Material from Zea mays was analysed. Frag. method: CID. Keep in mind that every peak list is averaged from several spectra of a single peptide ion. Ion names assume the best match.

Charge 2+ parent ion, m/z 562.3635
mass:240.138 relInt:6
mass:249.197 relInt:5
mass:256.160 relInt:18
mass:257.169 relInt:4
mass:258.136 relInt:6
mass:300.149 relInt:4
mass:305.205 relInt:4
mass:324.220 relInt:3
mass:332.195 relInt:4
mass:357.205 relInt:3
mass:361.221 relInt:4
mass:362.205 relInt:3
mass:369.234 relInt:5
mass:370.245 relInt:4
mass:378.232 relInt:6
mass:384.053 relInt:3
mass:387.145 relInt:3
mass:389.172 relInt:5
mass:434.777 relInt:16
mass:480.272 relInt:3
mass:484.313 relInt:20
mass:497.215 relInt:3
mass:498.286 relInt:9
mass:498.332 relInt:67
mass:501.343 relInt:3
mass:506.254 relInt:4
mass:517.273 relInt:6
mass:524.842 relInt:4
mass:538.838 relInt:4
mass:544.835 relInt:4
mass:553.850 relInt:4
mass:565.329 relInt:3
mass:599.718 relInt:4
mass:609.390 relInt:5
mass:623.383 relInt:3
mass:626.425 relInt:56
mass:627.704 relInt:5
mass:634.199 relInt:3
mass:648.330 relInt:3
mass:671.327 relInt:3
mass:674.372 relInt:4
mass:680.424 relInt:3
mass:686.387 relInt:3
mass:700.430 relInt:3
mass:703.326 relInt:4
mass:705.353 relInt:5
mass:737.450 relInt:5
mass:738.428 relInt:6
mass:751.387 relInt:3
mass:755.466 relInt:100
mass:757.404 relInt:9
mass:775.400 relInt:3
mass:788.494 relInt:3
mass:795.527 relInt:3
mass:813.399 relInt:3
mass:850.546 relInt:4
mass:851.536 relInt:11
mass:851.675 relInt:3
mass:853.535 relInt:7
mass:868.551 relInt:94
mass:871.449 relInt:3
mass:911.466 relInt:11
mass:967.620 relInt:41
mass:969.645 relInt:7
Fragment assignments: 498.332 y4, 626.425 y5, 755.466 y6, 378.232 y6²⁺, 868.551 y7, 434.777 y7²⁺, 967.620 y8, 484.313 y8²⁺, 256.160 b3, 498.286 b5, 609.390 y5-NH3, 305.205 y5-NH3²⁺, 737.450 y6-H2O, 738.428 y6-NH3, 369.234 y6-H2O²⁺, 850.546 y7-H2O, 851.536 y7-NH3, 524.842 y9-H2O²⁺, 480.272 b5-H2O, 553.850 parent-NH3²⁺, 258.136 int. EK, 324.220 int. PIL
Potential peptides:
  GVVLEKPILR 0.99
Modified residues: none
Chemical formula: C52H94N14O13
Share of listed intensity explained: 74%
Order taken from the database: G1-V2, P7-R10